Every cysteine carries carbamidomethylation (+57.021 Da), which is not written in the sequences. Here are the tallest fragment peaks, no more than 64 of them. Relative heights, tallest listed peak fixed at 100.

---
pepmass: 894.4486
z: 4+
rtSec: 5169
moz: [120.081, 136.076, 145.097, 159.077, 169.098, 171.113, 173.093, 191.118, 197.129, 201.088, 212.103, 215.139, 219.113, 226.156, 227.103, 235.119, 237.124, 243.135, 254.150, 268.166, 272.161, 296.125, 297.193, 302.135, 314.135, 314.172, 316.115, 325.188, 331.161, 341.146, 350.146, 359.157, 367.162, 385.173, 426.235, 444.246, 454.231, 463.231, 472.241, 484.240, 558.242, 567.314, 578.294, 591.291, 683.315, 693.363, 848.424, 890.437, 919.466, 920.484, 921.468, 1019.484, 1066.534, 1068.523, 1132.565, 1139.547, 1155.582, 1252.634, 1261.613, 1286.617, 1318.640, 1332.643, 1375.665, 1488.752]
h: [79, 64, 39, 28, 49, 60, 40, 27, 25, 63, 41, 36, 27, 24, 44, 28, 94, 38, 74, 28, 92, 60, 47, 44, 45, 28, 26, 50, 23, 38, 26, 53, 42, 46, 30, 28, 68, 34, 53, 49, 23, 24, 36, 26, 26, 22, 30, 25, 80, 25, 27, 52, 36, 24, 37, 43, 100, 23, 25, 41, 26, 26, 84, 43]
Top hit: LGTAEIEDAIADHPAVPESAVIGYPHDIKGEAAFA (90%)
PTMs: none
Chemical formula: C160H244N40O53
Mass error: +0.7 ppm
Explained intensity: 57%
Bond coverage: 10 of 34
Measured neutral mass: 3573.765 Da
Fragment matches: imm F at 120.081 | imm Y at 136.076 | b2 at 171.113 | y2-18 at 219.113 | y2 at 237.124 | b3-18 at 254.150 | internal-PAV at 268.166 | b3 at 272.161 | internal-PES-18 at 296.125 | internal-TAE at 302.135 | internal-PES at 314.135 | internal-AEI at 314.172 | internal-EDA at 316.115 | b4-18 at 325.188 | internal-DHP at 350.146 | internal-GTAE at 359.157 | internal-PESA at 385.173 | a5 at 444.246 | b5-18 at 454.231 | internal-PHDI at 463.231 | b5 at 472.241 | internal-PESAV at 484.240 | b6-18 at 567.314 | y11^2 at 578.294 | y7 at 693.363 | y9 at 921.468 | b11-18 at 1066.534 | y11 at 1155.582 | y12 at 1318.640 | y13 at 1375.665 | y14 at 1488.752

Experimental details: The sample was taken from Homo sapiens. Conditions of this sample: clinical group: histologically normal; time: fetal; material: liver; extract: basic reversed-phase peptide fractionation; method: basic reversed-phase fractionation, LTQ Orbitrap Elite; fraction: 06. Dissociation method: HCD.